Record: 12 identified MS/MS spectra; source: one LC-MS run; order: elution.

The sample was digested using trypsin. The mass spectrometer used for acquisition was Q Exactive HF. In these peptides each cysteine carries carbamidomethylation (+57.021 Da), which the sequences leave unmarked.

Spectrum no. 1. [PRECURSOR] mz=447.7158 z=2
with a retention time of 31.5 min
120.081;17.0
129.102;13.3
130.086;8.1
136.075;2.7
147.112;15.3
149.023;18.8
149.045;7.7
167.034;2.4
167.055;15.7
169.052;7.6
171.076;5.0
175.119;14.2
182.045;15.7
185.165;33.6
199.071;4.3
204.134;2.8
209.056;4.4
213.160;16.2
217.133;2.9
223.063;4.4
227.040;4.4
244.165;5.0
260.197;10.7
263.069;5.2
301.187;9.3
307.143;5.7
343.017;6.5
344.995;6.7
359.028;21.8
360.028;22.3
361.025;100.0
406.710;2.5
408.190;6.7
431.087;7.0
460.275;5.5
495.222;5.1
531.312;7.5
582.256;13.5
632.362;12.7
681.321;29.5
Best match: DM[+15.9949]TAAELK
Conf.: 90%
Calculated mass: 893.4164 Da | Observed mass: 893.417 Da
What each peak is:
120.081;17.0 [?]
129.102;13.3 [y1-H2O+]
130.086;8.1 [y1-NH3+]
136.075;2.7 [?]
147.112;15.3 [y1+]
149.023;18.8 [?]
149.045;7.7 [?]
167.034;2.4 [?]
167.055;15.7 [?]
169.052;7.6 [?]
171.076;5.0 [?]
175.119;14.2 [?]
182.045;15.7 [?]
185.165;33.6 [?]
199.071;4.3 [b2-CH4SO+]
204.134;2.8 [?]
209.056;4.4 [?]
213.160;16.2 [?]
217.133;2.9 [?]
223.063;4.4 [?]
227.040;4.4 [?]
244.165;5.0 [?]
260.197;10.7 [y2+]
263.069;5.2 [b2+]
301.187;9.3 [?]
307.143;5.7 [?]
343.017;6.5 [?]
344.995;6.7 [?]
359.028;21.8 [?]
360.028;22.3 [?]
361.025;100.0 [?]
406.710;2.5 [?]
408.190;6.7 [?]
431.087;7.0 [?]
460.275;5.5 [y4+]
495.222;5.1 [?]
531.312;7.5 [y5+]
582.256;13.5 [?]
632.362;12.7 [y6+]
681.321;29.5 [?]

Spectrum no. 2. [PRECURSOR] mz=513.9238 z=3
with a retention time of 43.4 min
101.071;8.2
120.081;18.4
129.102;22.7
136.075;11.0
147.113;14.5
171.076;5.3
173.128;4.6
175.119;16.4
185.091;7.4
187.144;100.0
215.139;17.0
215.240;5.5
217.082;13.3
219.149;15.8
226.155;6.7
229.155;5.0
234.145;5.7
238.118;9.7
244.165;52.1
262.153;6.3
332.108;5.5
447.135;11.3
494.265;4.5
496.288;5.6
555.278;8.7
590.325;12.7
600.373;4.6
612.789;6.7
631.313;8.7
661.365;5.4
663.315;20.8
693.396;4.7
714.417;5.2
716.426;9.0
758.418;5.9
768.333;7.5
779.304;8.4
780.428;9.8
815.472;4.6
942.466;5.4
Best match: TITDDDVSAKM[+15.9949]LSK
Conf.: 99%
Calculated mass: 1538.7498 Da | Observed mass: 1538.750 Da
What each peak is:
101.071;8.2 [?]
120.081;18.4 [?]
129.102;22.7 [y1-H2O+]
136.075;11.0 [?]
147.113;14.5 [y1+]
171.076;5.3 [?]
173.128;4.6 [?]
175.119;16.4 [?]
185.091;7.4 [?]
187.144;100.0 [a2+]
215.139;17.0 [b2+]
215.240;5.5 [?]
217.082;13.3 [?]
219.149;15.8 [?]
226.155;6.7 [?]
229.155;5.0 [?]
234.145;5.7 [y2+]
238.118;9.7 [?]
244.165;52.1 [?]
262.153;6.3 [?]
332.108;5.5 [int(TDD)]
447.135;11.3 [int(TDDD)]
494.265;4.5 [y4+]
496.288;5.6 [?]
555.278;8.7 [y10++]
590.325;12.7 [?]
600.373;4.6 [?]
612.789;6.7 [y11++]
631.313;8.7 [y12-CH4SO++]
661.365;5.4 [?]
663.315;20.8 [y12++]
693.396;4.7 [y6+]
714.417;5.2 [?]
716.426;9.0 [y7-CH4SO+]
758.418;5.9 [?]
768.333;7.5 [?]
779.304;8.4 [?]
780.428;9.8 [y7+]
815.472;4.6 [?]
942.466;5.4 [?]

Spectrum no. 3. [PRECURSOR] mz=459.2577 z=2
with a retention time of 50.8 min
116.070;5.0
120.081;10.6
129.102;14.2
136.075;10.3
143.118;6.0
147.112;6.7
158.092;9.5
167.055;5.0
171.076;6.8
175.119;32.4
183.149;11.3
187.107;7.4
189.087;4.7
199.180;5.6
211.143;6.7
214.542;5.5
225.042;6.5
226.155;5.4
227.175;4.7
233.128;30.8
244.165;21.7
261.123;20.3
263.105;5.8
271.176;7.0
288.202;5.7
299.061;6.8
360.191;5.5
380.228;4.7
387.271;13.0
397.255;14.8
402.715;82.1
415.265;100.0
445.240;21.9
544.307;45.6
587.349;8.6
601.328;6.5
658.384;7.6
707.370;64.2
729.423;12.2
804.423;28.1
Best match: IPYVSNPK
Conf.: 99%
Calculated mass: 916.5018 Da | Observed mass: 916.501 Da
What each peak is:
116.070;5.0 [?]
120.081;10.6 [?]
129.102;14.2 [y1-H2O+]
136.075;10.3 [imm(Y)]
143.118;6.0 [?]
147.112;6.7 [y1+]
158.092;9.5 [?]
167.055;5.0 [?]
171.076;6.8 [?]
175.119;32.4 [?]
183.149;11.3 [a2+]
187.107;7.4 [int(VS)]
189.087;4.7 [?]
199.180;5.6 [?]
211.143;6.7 [b2+]
214.542;5.5 [?]
225.042;6.5 [?]
226.155;5.4 [y2-H2O+]
227.175;4.7 [?]
233.128;30.8 [int(PY-CO)]
244.165;21.7 [y2+]
261.123;20.3 [int(PY)]
263.105;5.8 [?]
271.176;7.0 [?]
288.202;5.7 [?]
299.061;6.8 [?]
360.191;5.5 [int(PYV)]
380.228;4.7 [?]
387.271;13.0 [?]
397.255;14.8 [?]
402.715;82.1 [y7++]
415.265;100.0 [?]
445.240;21.9 [y4+]
544.307;45.6 [y5+]
587.349;8.6 [?]
601.328;6.5 [?]
658.384;7.6 [?]
707.370;64.2 [y6+]
729.423;12.2 [?]
804.423;28.1 [y7+]

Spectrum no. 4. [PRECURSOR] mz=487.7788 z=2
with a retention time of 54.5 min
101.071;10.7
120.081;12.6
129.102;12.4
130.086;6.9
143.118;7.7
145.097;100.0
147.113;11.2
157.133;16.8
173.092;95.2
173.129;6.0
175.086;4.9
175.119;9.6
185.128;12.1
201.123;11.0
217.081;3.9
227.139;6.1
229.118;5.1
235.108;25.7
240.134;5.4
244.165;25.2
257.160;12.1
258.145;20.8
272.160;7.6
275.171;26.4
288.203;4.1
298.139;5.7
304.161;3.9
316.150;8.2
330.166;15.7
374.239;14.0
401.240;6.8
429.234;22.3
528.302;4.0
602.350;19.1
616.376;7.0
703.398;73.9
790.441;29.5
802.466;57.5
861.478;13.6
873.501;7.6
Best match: TAVTDLVQK
Conf.: 99%
Calculated mass: 973.5444 Da | Observed mass: 973.543 Da
What each peak is:
101.071;10.7 [imm(Q)]
120.081;12.6 [?]
129.102;12.4 [y1-H2O+]
130.086;6.9 [y1-NH3+]
143.118;7.7 [?]
145.097;100.0 [a2+]
147.113;11.2 [y1+]
157.133;16.8 [?]
173.092;95.2 [b2+]
173.129;6.0 [int(VT-CO)]
175.086;4.9 [?]
175.119;9.6 [?]
185.128;12.1 [?]
201.123;11.0 [int(VT)]
217.081;3.9 [int(TD)]
227.139;6.1 [?]
229.118;5.1 [int(DL)]
235.108;25.7 [?]
240.134;5.4 [?]
244.165;25.2 [y4++]
257.160;12.1 [y2-H2O+]
258.145;20.8 [y2-NH3+]
272.160;7.6 [b3+]
275.171;26.4 [y2+]
288.203;4.1 [?]
298.139;5.7 [int(VTD-H2O)]
304.161;3.9 [?]
316.150;8.2 [int(VTD)]
330.166;15.7 [int(TDL)]
374.239;14.0 [y3+]
401.240;6.8 [?]
429.234;22.3 [int(VTDL)]
528.302;4.0 [?]
602.350;19.1 [y5+]
616.376;7.0 [?]
703.398;73.9 [y6+]
790.441;29.5 [?]
802.466;57.5 [y7+]
861.478;13.6 [?]
873.501;7.6 [y8+]

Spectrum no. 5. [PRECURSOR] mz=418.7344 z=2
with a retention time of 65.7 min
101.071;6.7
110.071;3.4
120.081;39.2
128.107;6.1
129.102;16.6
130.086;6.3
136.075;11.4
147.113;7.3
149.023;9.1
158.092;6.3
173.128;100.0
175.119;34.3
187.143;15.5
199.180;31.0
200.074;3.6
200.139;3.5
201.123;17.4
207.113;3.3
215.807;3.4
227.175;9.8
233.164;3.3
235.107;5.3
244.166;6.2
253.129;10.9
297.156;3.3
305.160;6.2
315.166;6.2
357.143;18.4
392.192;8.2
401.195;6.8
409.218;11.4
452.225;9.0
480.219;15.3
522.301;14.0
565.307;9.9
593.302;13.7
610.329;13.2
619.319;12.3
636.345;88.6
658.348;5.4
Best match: TVNLSFR
Conf.: 95%
Calculated mass: 835.4552 Da | Observed mass: 835.454 Da
What each peak is:
101.071;6.7 [?]
110.071;3.4 [?]
120.081;39.2 [imm(F)]
128.107;6.1 [?]
129.102;16.6 [?]
130.086;6.3 [?]
136.075;11.4 [?]
147.113;7.3 [?]
149.023;9.1 [?]
158.092;6.3 [y1-NH3+]
173.128;100.0 [a2+]
175.119;34.3 [y1+]
187.143;15.5 [?]
199.180;31.0 [?]
200.074;3.6 [?]
200.139;3.5 [?]
201.123;17.4 [b2+]
207.113;3.3 [int(SF-CO)]
215.807;3.4 [?]
227.175;9.8 [?]
233.164;3.3 [?]
235.107;5.3 [int(SF)]
244.166;6.2 [?]
253.129;10.9 [?]
297.156;3.3 [b3-H2O+]
305.160;6.2 [y2-NH3+]
315.166;6.2 [b3+]
357.143;18.4 [?]
392.192;8.2 [y3-NH3+]
401.195;6.8 [?]
409.218;11.4 [y3+]
452.225;9.0 [?]
480.219;15.3 [?]
522.301;14.0 [y4+]
565.307;9.9 [?]
593.302;13.7 [?]
610.329;13.2 [?]
619.319;12.3 [y5-NH3+]
636.345;88.6 [y5+]
658.348;5.4 [?]

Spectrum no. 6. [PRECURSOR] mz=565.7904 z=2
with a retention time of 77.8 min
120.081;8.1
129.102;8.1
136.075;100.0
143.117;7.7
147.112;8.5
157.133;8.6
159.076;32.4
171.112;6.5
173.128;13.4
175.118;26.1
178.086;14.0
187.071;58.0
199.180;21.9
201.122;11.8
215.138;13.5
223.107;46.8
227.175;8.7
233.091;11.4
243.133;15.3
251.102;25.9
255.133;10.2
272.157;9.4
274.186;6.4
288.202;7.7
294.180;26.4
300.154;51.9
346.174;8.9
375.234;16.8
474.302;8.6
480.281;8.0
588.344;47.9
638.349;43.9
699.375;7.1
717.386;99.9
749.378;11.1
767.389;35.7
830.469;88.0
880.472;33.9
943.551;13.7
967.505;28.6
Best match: YSLEGTSVFK
Conf.: 99%
Calculated mass: 1129.5655 Da | Observed mass: 1129.566 Da
What each peak is:
120.081;8.1 [imm(F)]
129.102;8.1 [y1-H2O+]
136.075;100.0 [imm(Y)]
143.117;7.7 [?]
147.112;8.5 [y1+]
157.133;8.6 [?]
159.076;32.4 [?]
171.112;6.5 [?]
173.128;13.4 [?]
175.118;26.1 [?]
178.086;14.0 [?]
187.071;58.0 [?]
199.180;21.9 [?]
201.122;11.8 [?]
215.138;13.5 [?]
223.107;46.8 [a2+]
227.175;8.7 [?]
233.091;11.4 [b2-H2O+]
243.133;15.3 [?]
251.102;25.9 [b2+]
255.133;10.2 [?]
272.157;9.4 [?]
274.186;6.4 [?]
288.202;7.7 [?]
294.180;26.4 [y2+]
300.154;51.9 [int(LEG)]
346.174;8.9 [b3-H2O+]
375.234;16.8 [?]
474.302;8.6 [?]
480.281;8.0 [y4+]
588.344;47.9 [?]
638.349;43.9 [y6+]
699.375;7.1 [?]
717.386;99.9 [?]
749.378;11.1 [y7-H2O+]
767.389;35.7 [y7+]
830.469;88.0 [?]
880.472;33.9 [y8+]
943.551;13.7 [?]
967.505;28.6 [y9+]

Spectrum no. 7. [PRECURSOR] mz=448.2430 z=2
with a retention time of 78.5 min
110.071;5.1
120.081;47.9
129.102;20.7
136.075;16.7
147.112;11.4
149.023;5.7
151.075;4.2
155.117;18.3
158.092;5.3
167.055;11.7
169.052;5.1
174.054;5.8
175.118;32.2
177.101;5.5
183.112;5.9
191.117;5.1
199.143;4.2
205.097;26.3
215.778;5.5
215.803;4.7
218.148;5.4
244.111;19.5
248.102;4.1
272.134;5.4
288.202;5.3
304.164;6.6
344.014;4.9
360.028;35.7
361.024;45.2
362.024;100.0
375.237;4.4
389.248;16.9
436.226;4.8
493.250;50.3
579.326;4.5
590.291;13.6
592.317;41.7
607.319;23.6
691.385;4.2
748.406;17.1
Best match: FGVVGFGGR
Conf.: 99%
Calculated mass: 894.4712 Da | Observed mass: 894.471 Da
What each peak is:
110.071;5.1 [?]
120.081;47.9 [imm(F)]
129.102;20.7 [?]
136.075;16.7 [?]
147.112;11.4 [?]
149.023;5.7 [?]
151.075;4.2 [?]
155.117;18.3 [?]
158.092;5.3 [y1-NH3+]
167.055;11.7 [?]
169.052;5.1 [?]
174.054;5.8 [?]
175.118;32.2 [y1+]
177.101;5.5 [a2+]
183.112;5.9 [?]
191.117;5.1 [?]
199.143;4.2 [int(VV)]
205.097;26.3 [b2+]
215.778;5.5 [?]
215.803;4.7 [?]
218.148;5.4 [?]
244.111;19.5 [?]
248.102;4.1 [?]
272.134;5.4 [y3-NH3+]
288.202;5.3 [?]
304.164;6.6 [b3+]
344.014;4.9 [?]
360.028;35.7 [?]
361.024;45.2 [?]
362.024;100.0 [?]
375.237;4.4 [?]
389.248;16.9 [?]
436.226;4.8 [y4+]
493.250;50.3 [y5+]
579.326;4.5 [a6+]
590.291;13.6 [?]
592.317;41.7 [y6+]
607.319;23.6 [b6+]
691.385;4.2 [y7+]
748.406;17.1 [y8+]

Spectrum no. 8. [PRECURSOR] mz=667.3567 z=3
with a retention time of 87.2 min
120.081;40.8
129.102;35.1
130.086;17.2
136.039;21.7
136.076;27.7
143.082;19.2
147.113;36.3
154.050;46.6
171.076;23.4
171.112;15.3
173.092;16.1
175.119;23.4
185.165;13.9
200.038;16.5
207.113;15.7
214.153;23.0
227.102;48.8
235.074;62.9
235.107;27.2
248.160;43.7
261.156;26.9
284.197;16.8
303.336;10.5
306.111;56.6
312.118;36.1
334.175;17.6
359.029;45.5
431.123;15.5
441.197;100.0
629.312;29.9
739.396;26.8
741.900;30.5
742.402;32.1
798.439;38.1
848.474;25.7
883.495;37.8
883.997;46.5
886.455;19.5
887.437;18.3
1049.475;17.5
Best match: SM[+15.9949]AVIFIEQRPVTTYTK
Conf.: 90%
Calculated mass: 1999.0448 Da | Observed mass: 1999.048 Da
What each peak is:
120.081;40.8 [imm(F)]
129.102;35.1 [y1-H2O+]
130.086;17.2 [y1-NH3+]
136.039;21.7 [?]
136.076;27.7 [imm(Y)]
143.082;19.2 [?]
147.113;36.3 [y1+]
154.050;46.6 [?]
171.076;23.4 [b2-CH4SO+]
171.112;15.3 [?]
173.092;16.1 [?]
175.119;23.4 [?]
185.165;13.9 [?]
200.038;16.5 [?]
207.113;15.7 [?]
214.153;23.0 [?]
227.102;48.8 [?]
235.074;62.9 [b2+]
235.107;27.2 [?]
248.160;43.7 [y2+]
261.156;26.9 [?]
284.197;16.8 [int(AVI)]
303.336;10.5 [?]
306.111;56.6 [b3+]
312.118;36.1 [?]
334.175;17.6 [?]
359.029;45.5 [?]
431.123;15.5 [?]
441.197;100.0 [?]
629.312;29.9 [?]
739.396;26.8 [?]
741.900;30.5 [y12++]
742.402;32.1 [y12++ 13C]
798.439;38.1 [y13++]
848.474;25.7 [?]
883.495;37.8 [y15++]
883.997;46.5 [y15++ 13C]
886.455;19.5 [?]
887.437;18.3 [?]
1049.475;17.5 [?]

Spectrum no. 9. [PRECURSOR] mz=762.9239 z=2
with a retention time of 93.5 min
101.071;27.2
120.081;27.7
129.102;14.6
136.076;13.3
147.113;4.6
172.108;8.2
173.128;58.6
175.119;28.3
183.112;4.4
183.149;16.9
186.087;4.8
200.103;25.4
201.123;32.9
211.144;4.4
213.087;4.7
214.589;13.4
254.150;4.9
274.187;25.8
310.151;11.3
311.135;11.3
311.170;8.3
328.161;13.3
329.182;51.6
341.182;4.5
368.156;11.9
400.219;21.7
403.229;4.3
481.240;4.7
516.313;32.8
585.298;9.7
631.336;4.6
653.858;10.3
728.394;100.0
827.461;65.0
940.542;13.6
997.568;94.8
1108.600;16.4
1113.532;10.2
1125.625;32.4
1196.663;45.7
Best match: SIQAQGIVPDIEVR
Conf.: 99%
Calculated mass: 1523.8308 Da | Observed mass: 1523.833 Da
What each peak is:
101.071;27.2 [imm(Q)]
120.081;27.7 [?]
129.102;14.6 [?]
136.076;13.3 [?]
147.113;4.6 [?]
172.108;8.2 [int(QA-CO)]
173.128;58.6 [a2+]
175.119;28.3 [y1+]
183.112;4.4 [b2-H2O+]
183.149;16.9 [?]
186.087;4.8 [int(QG)]
200.103;25.4 [int(QA)]
201.123;32.9 [b2+]
211.144;4.4 [?]
213.087;4.7 [int(PD)]
214.589;13.4 [?]
254.150;4.9 [?]
274.187;25.8 [y2+]
310.151;11.3 [?]
311.135;11.3 [?]
311.170;8.3 [b3-H2O+]
328.161;13.3 [int(QAQ)]
329.182;51.6 [b3+]
341.182;4.5 [?]
368.156;11.9 [?]
400.219;21.7 [b4+]
403.229;4.3 [y3+]
481.240;4.7 [?]
516.313;32.8 [y4+]
585.298;9.7 [b6+]
631.336;4.6 [y5+]
653.858;10.3 [y12-H2O++]
728.394;100.0 [y6+]
827.461;65.0 [y7+]
940.542;13.6 [y8+]
997.568;94.8 [y9+]
1108.600;16.4 [y10-NH3+]
1113.532;10.2 [?]
1125.625;32.4 [y10+]
1196.663;45.7 [y11+]

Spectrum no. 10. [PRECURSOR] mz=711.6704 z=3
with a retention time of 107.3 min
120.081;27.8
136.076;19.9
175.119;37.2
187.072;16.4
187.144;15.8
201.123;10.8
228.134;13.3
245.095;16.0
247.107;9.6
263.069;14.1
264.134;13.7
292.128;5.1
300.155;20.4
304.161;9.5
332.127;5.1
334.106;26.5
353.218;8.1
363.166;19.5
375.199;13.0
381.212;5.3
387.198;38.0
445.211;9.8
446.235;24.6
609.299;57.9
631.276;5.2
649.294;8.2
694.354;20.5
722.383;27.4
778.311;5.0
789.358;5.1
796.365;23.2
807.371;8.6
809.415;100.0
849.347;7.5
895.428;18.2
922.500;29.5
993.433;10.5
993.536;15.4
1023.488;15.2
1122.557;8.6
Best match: QYAPM[+15.9949]SIADM[+15.9949]ALSLYAAER
Conf.: 99%
Calculated mass: 2131.9918 Da | Observed mass: 2131.989 Da
What each peak is:
120.081;27.8 [?]
136.076;19.9 [imm(Y)]
175.119;37.2 [y1+]
187.072;16.4 [int(AD)]
187.144;15.8 [?]
201.123;10.8 [int(SI)]
228.134;13.3 [?]
245.095;16.0 [int(PM[+15.9949])]
247.107;9.6 [?]
263.069;14.1 [int(DM[+15.9949])]
264.134;13.7 [a2+]
292.128;5.1 [b2+]
300.155;20.4 [int(IAD)]
304.161;9.5 [y2+]
332.127;5.1 [int(PM[+15.9949]S)]
334.106;26.5 [int(ADM[+15.9949])]
353.218;8.1 [?]
363.166;19.5 [b3+]
375.199;13.0 [y3+]
381.212;5.3 [?]
387.198;38.0 [?]
445.211;9.8 [int(PM[+15.9949]SI)]
446.235;24.6 [y4+]
609.299;57.9 [y5+]
631.276;5.2 [int(PM[+15.9949]SIAD)]
649.294;8.2 [?]
694.354;20.5 [?]
722.383;27.4 [y6+]
778.311;5.0 [?]
789.358;5.1 [b7-H2O+]
796.365;23.2 [?]
807.371;8.6 [b7+]
809.415;100.0 [y7+]
849.347;7.5 [?]
895.428;18.2 [?]
922.500;29.5 [y8+]
993.433;10.5 [b9+]
993.536;15.4 [y9+]
1023.488;15.2 [?]
1122.557;8.6 [y10-H2O+]

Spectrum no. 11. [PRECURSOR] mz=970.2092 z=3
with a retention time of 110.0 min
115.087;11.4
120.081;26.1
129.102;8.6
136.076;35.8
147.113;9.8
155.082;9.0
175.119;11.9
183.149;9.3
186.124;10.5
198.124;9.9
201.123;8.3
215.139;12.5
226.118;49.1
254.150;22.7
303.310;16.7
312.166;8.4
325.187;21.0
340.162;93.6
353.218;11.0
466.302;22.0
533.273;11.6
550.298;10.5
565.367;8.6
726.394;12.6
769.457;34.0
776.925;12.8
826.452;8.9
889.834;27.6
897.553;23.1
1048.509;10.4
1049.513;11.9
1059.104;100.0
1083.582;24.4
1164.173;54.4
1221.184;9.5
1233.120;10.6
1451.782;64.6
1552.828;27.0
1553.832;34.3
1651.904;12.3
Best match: ELPQNPLPGVVLVTPNEVDKPALEALR
Conf.: 90%
Calculated mass: 2907.6070 Da | Observed mass: 2907.606 Da
What each peak is:
115.087;11.4 [?]
120.081;26.1 [?]
129.102;8.6 [?]
136.076;35.8 [?]
147.113;9.8 [?]
155.082;9.0 [int(PG)]
175.119;11.9 [y1+]
183.149;9.3 [?]
186.124;10.5 [?]
198.124;9.9 [int(PQ-CO)]
201.123;8.3 [int(VT)]
215.139;12.5 [a2+]
226.118;49.1 [int(PQ)]
254.150;22.7 [int(PGV)]
303.310;16.7 [?]
312.166;8.4 [?]
325.187;21.0 [int(NPL)]
340.162;93.6 [int(PQN)]
353.218;11.0 [int(PGVV)]
466.302;22.0 [int(PGVVL)]
533.273;11.6 [?]
550.298;10.5 [int(PQNPL)]
565.367;8.6 [int(PGVVLV)]
726.394;12.6 [y13++]
769.457;34.0 [y7+]
776.925;12.8 [y14++]
826.452;8.9 [y15++]
889.834;27.6 [?]
897.553;23.1 [y8+]
1048.509;10.4 [?]
1049.513;11.9 [?]
1059.104;100.0 [y20++]
1083.582;24.4 [?]
1164.173;54.4 [y22++]
1221.184;9.5 [y23++]
1233.120;10.6 [?]
1451.782;64.6 [y13+]
1552.828;27.0 [y14+]
1553.832;34.3 [y14+ 13C]
1651.904;12.3 [y15+]

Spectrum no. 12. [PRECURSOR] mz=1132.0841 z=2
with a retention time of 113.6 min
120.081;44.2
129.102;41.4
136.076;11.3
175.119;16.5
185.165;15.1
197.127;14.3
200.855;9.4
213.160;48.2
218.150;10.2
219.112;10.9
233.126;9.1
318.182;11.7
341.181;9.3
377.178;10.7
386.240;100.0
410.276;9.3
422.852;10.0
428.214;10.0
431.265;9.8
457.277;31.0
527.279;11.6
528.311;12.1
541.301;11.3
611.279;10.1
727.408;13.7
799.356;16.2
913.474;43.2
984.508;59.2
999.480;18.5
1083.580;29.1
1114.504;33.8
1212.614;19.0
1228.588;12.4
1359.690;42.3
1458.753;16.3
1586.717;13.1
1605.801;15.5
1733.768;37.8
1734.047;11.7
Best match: VSTGSLIM[+15.9949]VFEVAGEAGAAAPAAK
Conf.: 99%
Calculated mass: 2262.1566 Da | Observed mass: 2262.154 Da
What each peak is:
120.081;44.2 [imm(F)]
129.102;41.4 [y1-H2O+]
136.076;11.3 [?]
175.119;16.5 [?]
185.165;15.1 [?]
197.127;14.3 [?]
200.855;9.4 [?]
213.160;48.2 [?]
218.150;10.2 [y2+]
219.112;10.9 [?]
233.126;9.1 [?]
318.182;11.7 [?]
341.181;9.3 [?]
377.178;10.7 [?]
386.240;100.0 [y4+]
410.276;9.3 [?]
422.852;10.0 [?]
428.214;10.0 [?]
431.265;9.8 [?]
457.277;31.0 [y5+]
527.279;11.6 [b6-H2O+]
528.311;12.1 [y6+]
541.301;11.3 [?]
611.279;10.1 [?]
727.408;13.7 [y9+]
799.356;16.2 [?]
913.474;43.2 [y11+]
984.508;59.2 [y12+]
999.480;18.5 [?]
1083.580;29.1 [y13+]
1114.504;33.8 [?]
1212.614;19.0 [y14+]
1228.588;12.4 [?]
1359.690;42.3 [y15+]
1458.753;16.3 [y16+]
1586.717;13.1 [?]
1605.801;15.5 [y17+]
1733.768;37.8 [?]
1734.047;11.7 [?]
Another precursor seems to contribute: VIVFAFDDQINSLTSSFSDR/2 at m/z 1131.06, with 175.119 is y1+, 213.160 is b2+, 377.178 is y3+, 611.279 is y5+, 799.356 is y7+, 999.480 is y9+